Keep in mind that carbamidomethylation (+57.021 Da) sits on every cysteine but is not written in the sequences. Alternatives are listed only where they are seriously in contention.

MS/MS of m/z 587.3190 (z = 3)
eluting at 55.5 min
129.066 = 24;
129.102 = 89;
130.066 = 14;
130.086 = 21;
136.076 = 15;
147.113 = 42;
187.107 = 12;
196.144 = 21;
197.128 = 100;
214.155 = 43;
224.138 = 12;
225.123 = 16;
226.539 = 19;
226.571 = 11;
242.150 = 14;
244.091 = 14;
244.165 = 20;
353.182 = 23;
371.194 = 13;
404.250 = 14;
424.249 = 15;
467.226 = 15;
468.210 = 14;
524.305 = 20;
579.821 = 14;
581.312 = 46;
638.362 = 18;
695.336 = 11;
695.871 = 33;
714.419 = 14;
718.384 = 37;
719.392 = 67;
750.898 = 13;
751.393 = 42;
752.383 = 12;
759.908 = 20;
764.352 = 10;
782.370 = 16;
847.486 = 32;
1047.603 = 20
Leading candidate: QIQDVESLKSEVTGVK [99%]
Elemental formula: C75H130N20O28; Mass error: -0.7 ppm; Intensity explained: 68%; Cleavages seen: 8 of 15; Source protein: S-layer protein (Ferpe_1133, H9UCJ1); Position in protein: 377-392; Organism: Fervidobacterium pennivorans
Peaks accounted for: 147.113 [y1 +K], 404.250 [y4 +TGV], 719.392 [y7 +SEV], 847.486 [y8 +K], 424.249 [y8²⁺], 1047.603 [y10 +SL], 524.305 [y10²⁺], 638.362 [y12²⁺ +VE], 695.871 [y13²⁺ +D], 759.908 [y14²⁺ +Q], 242.150 [b2 +QI], 129.102 [y1-H2O], 130.086 [y1-NH3], 579.821 [y11-H2O²⁺], 750.898 [y14-H2O²⁺], 751.393 [y14-NH3²⁺], 224.138 [b2-H2O], 225.123 [b2-NH3], 353.182 [b3-NH3], 467.226 [b4-H2O], 468.210 [b4-NH3], 695.336 [b6-H2O], 782.370 [b7-H2O], 214.155 [a2], 581.312 [precursor-H2O³⁺], 244.091 [QD internal]

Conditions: The origin of the sample is Fervidobacterium pennivorans DSM 9078. Sample conditions: strain: DSM 9078; genome: CP003260. Peptides were generated by digestion with trypsin. The mass spectrometer used for acquisition was Orbitrap Exploris 480.